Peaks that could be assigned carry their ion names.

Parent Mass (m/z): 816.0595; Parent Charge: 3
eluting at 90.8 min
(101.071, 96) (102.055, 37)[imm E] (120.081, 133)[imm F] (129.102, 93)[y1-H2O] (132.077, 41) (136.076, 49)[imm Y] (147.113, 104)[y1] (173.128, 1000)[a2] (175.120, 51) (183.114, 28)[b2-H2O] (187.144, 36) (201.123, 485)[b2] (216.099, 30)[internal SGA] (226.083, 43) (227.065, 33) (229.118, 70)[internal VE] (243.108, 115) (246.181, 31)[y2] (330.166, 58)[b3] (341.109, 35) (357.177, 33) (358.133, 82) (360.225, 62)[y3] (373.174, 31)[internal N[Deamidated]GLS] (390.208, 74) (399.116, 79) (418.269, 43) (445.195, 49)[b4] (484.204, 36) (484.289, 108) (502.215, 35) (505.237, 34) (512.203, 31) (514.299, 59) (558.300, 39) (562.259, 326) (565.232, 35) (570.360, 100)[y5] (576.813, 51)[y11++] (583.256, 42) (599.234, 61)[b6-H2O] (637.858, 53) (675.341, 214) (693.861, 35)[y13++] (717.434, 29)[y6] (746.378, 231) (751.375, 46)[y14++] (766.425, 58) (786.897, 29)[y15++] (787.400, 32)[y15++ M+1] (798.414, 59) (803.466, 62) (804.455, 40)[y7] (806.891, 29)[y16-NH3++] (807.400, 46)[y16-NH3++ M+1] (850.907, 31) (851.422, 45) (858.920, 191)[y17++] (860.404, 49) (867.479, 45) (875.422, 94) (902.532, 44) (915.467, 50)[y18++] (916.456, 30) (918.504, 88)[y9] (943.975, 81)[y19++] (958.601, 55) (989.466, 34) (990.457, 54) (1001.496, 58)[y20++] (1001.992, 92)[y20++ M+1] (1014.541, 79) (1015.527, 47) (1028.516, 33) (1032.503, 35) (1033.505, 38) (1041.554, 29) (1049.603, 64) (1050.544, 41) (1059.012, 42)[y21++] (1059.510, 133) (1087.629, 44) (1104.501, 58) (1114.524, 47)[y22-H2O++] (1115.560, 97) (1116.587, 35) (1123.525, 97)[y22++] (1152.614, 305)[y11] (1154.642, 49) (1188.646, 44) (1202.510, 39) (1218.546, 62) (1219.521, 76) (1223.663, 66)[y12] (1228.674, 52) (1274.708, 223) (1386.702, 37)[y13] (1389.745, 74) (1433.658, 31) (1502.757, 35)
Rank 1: TVEDN[Deamidated]GLSGADYAPHGGSFPINVK
Conf.: confident
Could also be: none
PTMs: deamidation on N5 | Formula: C107H160N28O38 | Precursor mass error: +4.8 ppm

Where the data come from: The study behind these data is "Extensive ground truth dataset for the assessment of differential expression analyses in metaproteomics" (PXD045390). A ground-truth metaproteomics dataset built to benchmark statistical methods for differential protein abundance. Six microbes were grown in biological quadruplicate under one or two conditions (temperature, light, medium, or closely related strains) and their peptides were mixed at defined ratios into three background matrices (mouse feces, sterile corn root, gnotobiotic mouse feces), giving 13 mixes of different complexity in quadruplicate; pure cultures were also measured. Proteins were cut into peptides with trypsin. Fragmentation: HCD; instrument: Orbitrap Exploris 480.